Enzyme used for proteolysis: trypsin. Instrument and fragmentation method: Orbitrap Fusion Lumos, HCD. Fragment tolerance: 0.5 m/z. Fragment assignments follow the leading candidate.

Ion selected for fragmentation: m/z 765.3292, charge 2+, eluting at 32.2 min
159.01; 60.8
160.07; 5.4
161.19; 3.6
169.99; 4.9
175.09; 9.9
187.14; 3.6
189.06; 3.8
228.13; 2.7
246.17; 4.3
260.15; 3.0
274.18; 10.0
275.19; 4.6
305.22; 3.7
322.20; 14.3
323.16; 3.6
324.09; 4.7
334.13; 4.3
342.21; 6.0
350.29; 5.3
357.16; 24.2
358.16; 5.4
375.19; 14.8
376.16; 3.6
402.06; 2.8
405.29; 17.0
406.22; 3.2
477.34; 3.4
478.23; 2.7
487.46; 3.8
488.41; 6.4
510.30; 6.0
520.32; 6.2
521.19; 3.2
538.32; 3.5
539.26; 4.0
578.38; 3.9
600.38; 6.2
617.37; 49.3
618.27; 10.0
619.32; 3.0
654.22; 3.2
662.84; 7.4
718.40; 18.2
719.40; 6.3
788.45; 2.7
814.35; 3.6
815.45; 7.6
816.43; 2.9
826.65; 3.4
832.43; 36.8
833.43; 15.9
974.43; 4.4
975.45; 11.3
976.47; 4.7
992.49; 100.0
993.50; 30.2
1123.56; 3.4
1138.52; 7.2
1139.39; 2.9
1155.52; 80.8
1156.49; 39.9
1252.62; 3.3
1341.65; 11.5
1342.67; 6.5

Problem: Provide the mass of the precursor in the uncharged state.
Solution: Mass (neutral) 1528.644 Da, computed as (m/z − 1.00728) × 2.

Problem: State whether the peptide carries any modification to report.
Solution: Yes, the peptide bears carbamidomethylation on C5.

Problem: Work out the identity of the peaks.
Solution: y1 +R 175.09; y2 +V 274.18; y3 +M 405.29; y5 +PD 617.37; y6 +T 718.40; y7 +N 832.43; y8 +C[Carbamidomethyl] 992.49; y9 +Y 1155.52; y9²⁺ 578.38; y10 +W 1341.65; b2 +TS 189.06; b3 +W 375.19; b4 +Y 538.32; y5-NH3 600.38; y7-H2O 814.35; y7-NH3 815.45; y8-H2O 974.43; y8-NH3 975.45; y9-NH3 1138.52; b3-H2O 357.16; a4 510.30; imm(W) 159.01; b3 isotope 376.16; y3 isotope 406.22; y5 isotope 618.27; y6 isotope 719.40; y7-NH3 isotope 816.43; y7 isotope 833.43; y8-NH3 isotope 976.47; y8 isotope 993.50; y9-NH3 isotope 1139.39; y9 isotope 1156.49; y10 isotope 1342.67

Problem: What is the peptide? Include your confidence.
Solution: {"TSWYC[Carbamidomethyl]NTPDMVR": "99%"}

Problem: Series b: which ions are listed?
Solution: b2, b3 and b4.